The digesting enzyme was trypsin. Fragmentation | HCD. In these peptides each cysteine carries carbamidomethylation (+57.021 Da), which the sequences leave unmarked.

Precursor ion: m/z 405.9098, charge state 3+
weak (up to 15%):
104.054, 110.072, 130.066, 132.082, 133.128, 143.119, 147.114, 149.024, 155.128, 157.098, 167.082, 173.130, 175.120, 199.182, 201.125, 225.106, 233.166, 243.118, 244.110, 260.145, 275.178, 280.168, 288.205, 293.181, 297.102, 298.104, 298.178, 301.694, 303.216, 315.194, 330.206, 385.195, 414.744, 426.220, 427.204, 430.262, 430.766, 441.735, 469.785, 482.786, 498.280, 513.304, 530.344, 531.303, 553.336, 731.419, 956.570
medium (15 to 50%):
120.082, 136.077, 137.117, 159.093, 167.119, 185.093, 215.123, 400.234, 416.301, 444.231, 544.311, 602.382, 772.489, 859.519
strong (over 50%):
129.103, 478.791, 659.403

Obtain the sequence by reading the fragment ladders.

A neutral mass of 1214.708 Da follows from the precursor at m/z 405.9098 with charge 3+.

y series, C-terminal end first, starting from the mass of water plus a proton (19.018):
y1 147.114: +128.096 = K
y2 303.216: +156.102 = R
y3 416.301: +113.085 = L/I
y4 602.382: +186.081 = W
y5 659.403: +57.021 = G
y6 772.489: +113.086 = L/I
y7 859.519: +87.030 = S
y8 956.570: +97.051 = P
Remaining mass between the last y ion and MH+: 259.14 = maybe K + M; order not shown

Take a proton (1.007) as the start and read the b series from the N-terminus:
b2 260.145: +259.138 = maybe K + M; order not shown
b4 444.231: +184.086 = maybe P + S; order not shown

Together the steps give [gap 259.138]PSLGWLRK, with each open stretch written as its mass. Mass does not tell L from I, so L stands for either.

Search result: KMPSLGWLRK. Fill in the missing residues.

The gap of 259.138 is KM, calculated 259.135.
The whole peptide comes to 1214.696 Da, against 1214.708 measured.

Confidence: near certain
What each peak is: y1-H2O (129.103); y8^2+ (478.791); y5 (659.403); y3 (416.301); y7 (859.519); imm. W (159.093); y6 (772.489); precursor-NH3^3+ (400.234); y9^2+ (544.311); y4 (602.382); int PS (185.093); b4 (444.231); y5^2+ (330.206); imm. M (104.054); y2 (303.216); int PS-CO (157.098); b2-NH3 (243.118); b4-NH3 (427.204); b4-H2O (426.220); int PSL-H2O (280.168); int SL-CO (173.130); y1 (147.114); int PS-H2O (167.082); int PSL (298.178); y8 (956.570); b2 (260.145); y8-H2O^2+ (469.785); int SL (201.125); y4^2+ (301.694); y4-NH3^2+ (293.181); int GW (244.110); y7^2+ (430.262)